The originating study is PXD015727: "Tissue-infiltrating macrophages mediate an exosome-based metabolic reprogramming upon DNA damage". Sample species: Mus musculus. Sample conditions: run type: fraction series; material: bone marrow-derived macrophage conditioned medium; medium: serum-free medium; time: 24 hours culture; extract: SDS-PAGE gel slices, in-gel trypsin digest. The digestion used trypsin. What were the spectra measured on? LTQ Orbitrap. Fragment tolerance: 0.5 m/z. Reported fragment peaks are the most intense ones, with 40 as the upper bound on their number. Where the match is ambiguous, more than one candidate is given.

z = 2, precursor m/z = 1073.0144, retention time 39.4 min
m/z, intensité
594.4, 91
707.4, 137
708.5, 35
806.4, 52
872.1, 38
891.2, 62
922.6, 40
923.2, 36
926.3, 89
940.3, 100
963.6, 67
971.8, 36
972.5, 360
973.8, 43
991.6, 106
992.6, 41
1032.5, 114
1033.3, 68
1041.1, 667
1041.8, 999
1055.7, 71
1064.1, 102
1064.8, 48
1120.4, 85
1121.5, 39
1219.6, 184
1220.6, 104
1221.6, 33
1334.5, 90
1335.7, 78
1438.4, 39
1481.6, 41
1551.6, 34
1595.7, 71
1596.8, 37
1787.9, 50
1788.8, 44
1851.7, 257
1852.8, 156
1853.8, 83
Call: SDVTM[+15.9949]NFDVENAVLGKDFK [0.99]
Chemical formula: C93H145N23O33S
Calculated mass: 2144.0096 Da
Precursor mass error: +2.2 ppm
Share of listed intensity explained: 46%
Bond coverage: 13 of 18
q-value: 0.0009
Protein match: Coagulation factor XIII A chain (F13a1, Q8BH61)
Ions assigned: 594.4 is y5, 707.4 is y6, 806.4 is y7, 991.6 is y9, 1120.4 is y10, 1219.6 is y11, 1334.5 is y12, 1481.6 is y13, 1595.7 is y14, 872.1 is y15++, 922.6 is y16++, 972.5 is y17++, 926.3 is b8, 1438.4 is b13, 1551.6 is b14, 1851.7 is b17, 1064.1 is p-H2O++, 708.5 is y6 isotope, 992.6 is y9 isotope, 1121.5 is y10 isotope, 1220.6 is y11 isotope, 1596.8 is y14 isotope, 1852.8 is b17 isotope